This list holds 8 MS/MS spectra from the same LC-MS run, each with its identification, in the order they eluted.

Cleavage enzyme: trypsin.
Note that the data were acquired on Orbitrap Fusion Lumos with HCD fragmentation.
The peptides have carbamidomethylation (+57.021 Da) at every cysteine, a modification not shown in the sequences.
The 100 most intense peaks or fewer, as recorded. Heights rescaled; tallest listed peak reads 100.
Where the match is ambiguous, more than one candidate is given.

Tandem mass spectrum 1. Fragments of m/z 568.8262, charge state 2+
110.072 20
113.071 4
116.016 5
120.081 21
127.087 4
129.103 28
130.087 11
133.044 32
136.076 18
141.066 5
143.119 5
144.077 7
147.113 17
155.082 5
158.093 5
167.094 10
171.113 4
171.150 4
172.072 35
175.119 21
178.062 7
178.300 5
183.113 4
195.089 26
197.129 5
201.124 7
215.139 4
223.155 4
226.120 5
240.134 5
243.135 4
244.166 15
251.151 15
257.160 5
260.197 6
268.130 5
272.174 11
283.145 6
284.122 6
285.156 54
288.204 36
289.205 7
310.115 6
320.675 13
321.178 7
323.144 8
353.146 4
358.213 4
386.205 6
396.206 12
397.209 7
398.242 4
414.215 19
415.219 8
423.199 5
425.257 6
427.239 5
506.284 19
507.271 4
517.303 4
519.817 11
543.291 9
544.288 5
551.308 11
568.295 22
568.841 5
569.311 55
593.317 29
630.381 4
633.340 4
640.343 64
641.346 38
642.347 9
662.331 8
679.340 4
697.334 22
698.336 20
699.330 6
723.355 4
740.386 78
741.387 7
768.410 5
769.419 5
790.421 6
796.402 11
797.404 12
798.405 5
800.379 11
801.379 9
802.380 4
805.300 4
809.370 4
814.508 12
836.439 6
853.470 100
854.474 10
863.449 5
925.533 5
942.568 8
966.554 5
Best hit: GHQALLEQLK (fairly high)
Calculated mass: 1135.6350 Da
Precursor neutral mass: 1135.638 Da
Matched peaks:
110.07 → Imm-H
129.10 → y1-H2O
130.09 → y1-NH3
147.11 → y1
167.09 → a2
195.09 → b2
260.20 → y2
323.14 → b3
507.27 → b5
517.30 → y4
630.38 → y5
814.51 → y7
925.53 → y8-NH3
942.57 → y8
Looks chimeric with: NGIIFSPHPR, charge 2, m/z 569.31; its peaks: b2 172.07, y1 175.12, y2 272.17, b3 285.16, b4 398.24, y4 506.28, y5 593.32, y6 740.39, y7 853.47, y8 966.55

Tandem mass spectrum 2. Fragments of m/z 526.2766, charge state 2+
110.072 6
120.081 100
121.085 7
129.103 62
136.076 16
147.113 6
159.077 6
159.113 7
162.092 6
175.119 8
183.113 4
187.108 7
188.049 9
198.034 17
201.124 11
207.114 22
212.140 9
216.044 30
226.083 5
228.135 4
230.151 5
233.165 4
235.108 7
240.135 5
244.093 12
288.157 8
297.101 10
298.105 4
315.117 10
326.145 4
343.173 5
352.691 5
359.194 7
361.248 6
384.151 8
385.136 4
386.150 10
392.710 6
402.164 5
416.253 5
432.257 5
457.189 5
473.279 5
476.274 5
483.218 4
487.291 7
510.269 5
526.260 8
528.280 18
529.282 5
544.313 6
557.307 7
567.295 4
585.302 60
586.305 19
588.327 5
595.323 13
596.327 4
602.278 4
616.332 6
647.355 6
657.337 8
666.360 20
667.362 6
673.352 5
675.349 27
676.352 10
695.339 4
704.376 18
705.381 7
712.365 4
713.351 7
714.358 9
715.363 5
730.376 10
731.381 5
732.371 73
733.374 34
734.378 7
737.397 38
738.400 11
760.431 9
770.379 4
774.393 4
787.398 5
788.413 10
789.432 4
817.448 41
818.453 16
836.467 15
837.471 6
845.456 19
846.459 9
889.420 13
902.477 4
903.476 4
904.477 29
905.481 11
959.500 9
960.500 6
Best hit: FSGGNLDTLK (high)
Calculated mass: 1050.5346 Da
Precursor neutral mass: 1050.539 Da
Matched peaks:
120.08 → Imm-F
121.09 → Imm-F isotope
129.10 → y1-H2O
147.11 → y1
207.11 → a2
235.11 → b2
361.25 → y3
476.27 → y4
760.43 → y7
817.45 → y8
818.45 → y8 isotope
904.48 → y9
905.48 → y9 isotope

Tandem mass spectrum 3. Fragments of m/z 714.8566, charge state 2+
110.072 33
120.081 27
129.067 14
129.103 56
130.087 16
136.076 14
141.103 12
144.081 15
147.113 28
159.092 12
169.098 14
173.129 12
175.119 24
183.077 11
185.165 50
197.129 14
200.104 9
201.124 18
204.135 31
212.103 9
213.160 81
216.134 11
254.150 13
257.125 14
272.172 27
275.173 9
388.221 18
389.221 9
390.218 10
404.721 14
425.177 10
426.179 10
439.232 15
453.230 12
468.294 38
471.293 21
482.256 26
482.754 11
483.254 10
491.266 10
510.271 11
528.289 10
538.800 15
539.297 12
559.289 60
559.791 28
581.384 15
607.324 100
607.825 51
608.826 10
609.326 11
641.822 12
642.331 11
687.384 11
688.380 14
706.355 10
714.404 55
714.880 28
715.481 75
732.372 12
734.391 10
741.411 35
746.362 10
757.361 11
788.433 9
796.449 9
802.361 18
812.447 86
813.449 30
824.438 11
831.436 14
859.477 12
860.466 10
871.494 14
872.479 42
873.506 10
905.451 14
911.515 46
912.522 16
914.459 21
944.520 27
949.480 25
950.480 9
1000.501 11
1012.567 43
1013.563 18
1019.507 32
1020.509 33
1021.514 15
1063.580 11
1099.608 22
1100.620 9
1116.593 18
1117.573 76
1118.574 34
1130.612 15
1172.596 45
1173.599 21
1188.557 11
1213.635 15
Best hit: GAQCTVACLPVPR (high)
Calculated mass: 1427.7013 Da
Precursor neutral mass: 1427.699 Da
Matched peaks:
129.07 → b2
175.12 → y1
257.13 → b3
272.17 → y2
468.29 → y4
581.38 → y5
641.82 → y11-H2O++
741.41 → y6
812.45 → y7
813.45 → y7 isotope
911.52 → y8
912.52 → y8 isotope
1012.57 → y9
1013.56 → y9 isotope
1172.60 → y10
1173.60 → y10 isotope

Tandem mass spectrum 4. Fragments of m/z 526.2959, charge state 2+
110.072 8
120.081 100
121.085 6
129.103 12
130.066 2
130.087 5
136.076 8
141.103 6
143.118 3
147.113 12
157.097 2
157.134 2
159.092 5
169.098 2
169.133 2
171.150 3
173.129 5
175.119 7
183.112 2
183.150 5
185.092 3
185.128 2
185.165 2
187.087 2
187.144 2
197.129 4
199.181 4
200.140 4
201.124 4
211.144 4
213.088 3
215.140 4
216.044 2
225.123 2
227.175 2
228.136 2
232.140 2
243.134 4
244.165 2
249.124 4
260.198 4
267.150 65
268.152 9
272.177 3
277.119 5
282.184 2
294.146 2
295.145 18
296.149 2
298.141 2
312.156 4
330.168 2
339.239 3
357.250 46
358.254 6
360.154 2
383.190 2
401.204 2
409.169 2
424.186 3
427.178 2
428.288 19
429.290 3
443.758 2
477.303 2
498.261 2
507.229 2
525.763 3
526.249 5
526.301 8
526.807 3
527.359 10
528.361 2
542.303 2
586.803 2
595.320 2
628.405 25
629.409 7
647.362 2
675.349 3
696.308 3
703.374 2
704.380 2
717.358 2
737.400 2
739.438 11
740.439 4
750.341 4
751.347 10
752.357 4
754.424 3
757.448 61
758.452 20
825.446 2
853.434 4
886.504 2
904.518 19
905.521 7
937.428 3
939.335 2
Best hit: FFETVAPLK (high)
Calculated mass: 1050.5750 Da
Precursor neutral mass: 1050.577 Da
Matched peaks:
120.08 → Imm-F
121.09 → Imm-F isotope
129.10 → y1-H2O
130.09 → y1-NH3
141.10 → internal AP-CO
147.11 → y1
169.10 → internal AP
173.13 → internal TV-CO
183.11 → internal TV-H2O
183.15 → internal PL-CO
201.12 → internal TV
211.14 → internal PL
249.12 → internal FE-CO
260.20 → y2
267.15 → a2
268.15 → a2 isotope
277.12 → internal FE
282.18 → internal APL
295.15 → b2
296.15 → b2 isotope
312.16 → internal ETV-H2O
330.17 → internal ETV
339.24 → y3-H2O
357.25 → y3
358.25 → y3 isotope
401.20 → internal ETVA
424.19 → b3
428.29 → y4
429.29 → y4 isotope
443.76 → y8-H2O++
507.23 → b4-H2O
628.41 → y6
629.41 → y6 isotope
739.44 → y7-H2O
740.44 → y7-H2O isotope
757.45 → y7
758.45 → y7 isotope
886.50 → y8-H2O
904.52 → y8
905.52 → y8 isotope

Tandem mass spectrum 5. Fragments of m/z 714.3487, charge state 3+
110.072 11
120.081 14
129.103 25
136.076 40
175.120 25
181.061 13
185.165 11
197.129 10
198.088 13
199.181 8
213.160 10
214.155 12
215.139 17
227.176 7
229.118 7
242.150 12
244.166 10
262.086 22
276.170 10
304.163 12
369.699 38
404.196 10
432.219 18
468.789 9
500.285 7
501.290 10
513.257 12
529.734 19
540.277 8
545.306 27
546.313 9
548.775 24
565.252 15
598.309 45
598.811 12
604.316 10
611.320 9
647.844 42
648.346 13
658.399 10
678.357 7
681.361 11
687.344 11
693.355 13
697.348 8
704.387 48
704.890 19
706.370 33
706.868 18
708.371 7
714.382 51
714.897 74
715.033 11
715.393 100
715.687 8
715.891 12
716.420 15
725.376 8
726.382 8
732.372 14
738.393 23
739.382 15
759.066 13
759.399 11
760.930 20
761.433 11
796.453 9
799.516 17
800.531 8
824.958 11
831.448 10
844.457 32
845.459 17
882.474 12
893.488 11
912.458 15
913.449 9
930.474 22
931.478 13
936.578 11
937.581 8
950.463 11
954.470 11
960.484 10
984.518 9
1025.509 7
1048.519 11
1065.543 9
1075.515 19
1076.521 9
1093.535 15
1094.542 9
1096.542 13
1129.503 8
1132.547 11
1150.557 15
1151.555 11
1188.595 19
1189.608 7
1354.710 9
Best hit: EITRPEFGYGM(+15.99)EGLLQER (high)
Calculated mass: 2140.0259 Da
Precursor neutral mass: 2140.024 Da
Matched peaks:
120.08 → Imm-F
136.08 → Imm-Y
175.12 → y1
215.14 → a2
304.16 → y2
432.22 → y3
500.29 → b4
545.31 → y4
546.31 → y4 isotope
658.40 → y5
708.37 → b6-H2O
844.46 → y7
845.46 → y7 isotope
912.46 → b8-H2O
913.45 → b8-NH3
930.47 → b8
931.48 → b8 isotope
984.52 → y9-CH4SO
1048.52 → y9
1065.54 → a9
1075.52 → b9-H2O
1076.52 → b9-H2O isotope
1093.54 → b9
1094.54 → b9 isotope
1132.55 → b10-H2O
1150.56 → b10
1151.56 → b10 isotope

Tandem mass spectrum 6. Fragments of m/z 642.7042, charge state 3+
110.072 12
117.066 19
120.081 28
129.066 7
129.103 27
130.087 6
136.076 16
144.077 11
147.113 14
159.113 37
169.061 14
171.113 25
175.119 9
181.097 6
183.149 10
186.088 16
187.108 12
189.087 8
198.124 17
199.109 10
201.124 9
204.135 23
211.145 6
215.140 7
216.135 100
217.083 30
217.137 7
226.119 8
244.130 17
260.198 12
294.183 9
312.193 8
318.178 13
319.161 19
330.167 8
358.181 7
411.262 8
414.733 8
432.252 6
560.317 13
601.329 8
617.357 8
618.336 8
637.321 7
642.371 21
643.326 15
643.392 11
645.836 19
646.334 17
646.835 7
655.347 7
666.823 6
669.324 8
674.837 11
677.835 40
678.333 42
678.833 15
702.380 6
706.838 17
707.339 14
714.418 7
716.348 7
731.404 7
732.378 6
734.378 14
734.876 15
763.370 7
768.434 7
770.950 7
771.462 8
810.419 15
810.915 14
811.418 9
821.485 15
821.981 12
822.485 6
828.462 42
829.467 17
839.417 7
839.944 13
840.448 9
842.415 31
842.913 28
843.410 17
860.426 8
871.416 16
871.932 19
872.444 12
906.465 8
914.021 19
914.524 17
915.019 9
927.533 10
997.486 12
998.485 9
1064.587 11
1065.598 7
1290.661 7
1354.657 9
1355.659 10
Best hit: VGQTLLLHHVPNILSER (high)
Calculated mass: 1925.0847 Da
Precursor neutral mass: 1925.091 Da
Matched peaks:
110.07 → Imm-H
129.10 → a2
175.12 → y1
244.13 → y4-NH3++
414.73 → y7++
601.33 → y10++
617.36 → y5
714.42 → y12++
731.40 → y6
770.95 → y13++
821.49 → y14++
821.98 → y14++ isotope
822.49 → y14++ 2nd isotope
828.46 → y7
829.47 → y7 isotope
914.02 → y16++
914.52 → y16++ isotope
915.02 → y16++ 2nd isotope
927.53 → y8
1064.59 → y9
1065.60 → y9 isotope

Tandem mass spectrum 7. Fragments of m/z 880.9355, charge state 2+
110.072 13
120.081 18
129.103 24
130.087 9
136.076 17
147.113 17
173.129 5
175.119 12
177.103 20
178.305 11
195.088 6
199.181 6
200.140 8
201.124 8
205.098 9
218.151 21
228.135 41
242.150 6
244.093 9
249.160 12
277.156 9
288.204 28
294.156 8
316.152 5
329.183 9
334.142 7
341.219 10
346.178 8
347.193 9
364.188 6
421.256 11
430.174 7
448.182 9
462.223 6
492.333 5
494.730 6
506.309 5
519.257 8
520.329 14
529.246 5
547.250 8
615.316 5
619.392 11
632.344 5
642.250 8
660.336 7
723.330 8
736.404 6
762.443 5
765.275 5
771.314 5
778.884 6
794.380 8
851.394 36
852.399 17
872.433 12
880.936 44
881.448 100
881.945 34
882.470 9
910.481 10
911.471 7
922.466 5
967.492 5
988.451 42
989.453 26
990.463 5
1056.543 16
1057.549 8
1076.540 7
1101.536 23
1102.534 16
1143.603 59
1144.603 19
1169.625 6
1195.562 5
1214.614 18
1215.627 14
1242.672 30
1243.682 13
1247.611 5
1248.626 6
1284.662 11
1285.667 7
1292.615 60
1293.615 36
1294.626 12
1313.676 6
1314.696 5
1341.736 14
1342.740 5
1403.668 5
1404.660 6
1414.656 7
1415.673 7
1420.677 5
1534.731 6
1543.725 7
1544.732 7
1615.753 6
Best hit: GFGGEVLLHGANFDEAK (high)
Calculated mass: 1759.8529 Da
Precursor neutral mass: 1759.856 Da
Matched peaks:
110.07 → Imm-H
120.08 → Imm-F
129.10 → y1-H2O
130.09 → y1-NH3
147.11 → y1
177.10 → a2
200.14 → y2-H2O
201.12 → y2-NH3
205.10 → b2
218.15 → y2
244.09 → internal GGE
329.18 → y3-H2O
347.19 → y3
430.17 → b5-H2O
448.18 → b5
462.22 → y4
494.73 → y9++
519.26 → a6
529.25 → b6-H2O
547.25 → b6
632.34 → a7
660.34 → b7
723.33 → y6
778.88 → y15++
794.38 → y7
851.39 → y8
852.40 → y8 isotope
872.43 → precursor-NH3++
880.94 → precursor++
910.48 → b9
967.49 → b10
988.45 → y9
989.45 → y9 isotope
990.46 → y9 2nd isotope
1101.54 → y10
1102.53 → y10 isotope
1214.61 → y11
1215.63 → y11 isotope
1313.68 → y12
1414.66 → b14
1543.73 → b15
1544.73 → b15 isotope
Looks chimeric with: LIGHVVPSEQVSDILR, charge 2, m/z 881.50; its peaks: y1 175.12, y2 288.20, b4 421.26, b5 520.33, b6 619.39, y10 1143.60, y11 1242.67, y12 1341.74

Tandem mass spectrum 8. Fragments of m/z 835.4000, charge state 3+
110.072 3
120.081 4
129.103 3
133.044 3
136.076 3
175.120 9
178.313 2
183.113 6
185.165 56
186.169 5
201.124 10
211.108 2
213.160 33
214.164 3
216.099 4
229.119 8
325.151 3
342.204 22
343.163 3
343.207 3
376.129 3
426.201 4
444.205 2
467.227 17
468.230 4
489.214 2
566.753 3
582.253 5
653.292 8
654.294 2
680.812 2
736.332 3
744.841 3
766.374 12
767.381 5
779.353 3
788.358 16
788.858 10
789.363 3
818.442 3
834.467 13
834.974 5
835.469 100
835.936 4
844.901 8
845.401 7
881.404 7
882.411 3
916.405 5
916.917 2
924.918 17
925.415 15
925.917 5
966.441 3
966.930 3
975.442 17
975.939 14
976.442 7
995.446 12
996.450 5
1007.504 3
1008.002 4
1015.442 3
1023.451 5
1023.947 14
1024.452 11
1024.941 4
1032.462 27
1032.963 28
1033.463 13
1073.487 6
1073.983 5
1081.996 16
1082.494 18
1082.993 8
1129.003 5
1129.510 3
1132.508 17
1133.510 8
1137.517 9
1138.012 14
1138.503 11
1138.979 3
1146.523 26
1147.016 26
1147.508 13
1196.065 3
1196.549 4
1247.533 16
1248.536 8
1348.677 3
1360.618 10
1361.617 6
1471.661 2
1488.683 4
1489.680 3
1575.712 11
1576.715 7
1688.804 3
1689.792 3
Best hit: LVEVNTCLSQLDHNDLADYER (high)
Calculated mass: 2503.1649 Da
Precursor neutral mass: 2503.178 Da
Matched peaks:
110.07 → Imm-H
133.04 → Imm-C(cam)
136.08 → Imm-Y
175.12 → y1
183.11 → internal LS-H2O
185.17 → a2
186.17 → a2 isotope
201.12 → internal LS
211.11 → internal VE-H2O
213.16 → b2
214.16 → b2 isotope
216.10 → internal NT
229.12 → internal VE
325.15 → internal EVN-H2O
342.20 → b3
343.16 → internal EVN
343.21 → b3 isotope
376.13 → internal NTC
467.23 → y3
468.23 → y3 isotope
489.21 → internal NTCL
566.75 → y9++
582.25 → y4
653.29 → y5
654.29 → y5 isotope
680.81 → y11++
736.33 → y12-NH3++
744.84 → y12++
766.37 → y6
767.38 → y6 isotope
779.35 → y13-H2O++
788.36 → y13++
788.86 → y13++ isotope
789.36 → y13++ 2nd isotope
844.90 → y14++
845.40 → y14++ isotope
881.40 → y7
882.41 → y7 isotope
916.41 → y15-NH3++
924.92 → y15++
925.42 → y15++ isotope
925.92 → y15++ 2nd isotope
966.44 → y16-H2O++
966.93 → y16-NH3++
975.44 → y16++
975.94 → y16++ isotope
976.44 → y16++ 2nd isotope
995.45 → y8
996.45 → y8 isotope
1023.45 → y17-H2O++
1023.95 → y17-NH3++
1024.45 → y17-NH3++ isotope
1032.46 → y17++
1032.96 → y17++ isotope
1033.46 → y17++ 2nd isotope
1073.49 → y18-NH3++
1073.98 → y18-NH3++ isotope
1082.00 → y18++
1082.49 → y18++ isotope
1082.99 → y18++ 2nd isotope
1132.51 → y9
1133.51 → y9 isotope
1137.52 → y19-H2O++
1138.01 → y19-NH3++
1146.52 → y19++
1147.02 → y19++ isotope
1147.51 → y19++ 2nd isotope
1247.53 → y10
1248.54 → y10 isotope
1360.62 → y11
1361.62 → y11 isotope
1471.66 → y12-NH3
1488.68 → y12
1489.68 → y12 isotope
1575.71 → y13
1576.72 → y13 isotope
1688.80 → y14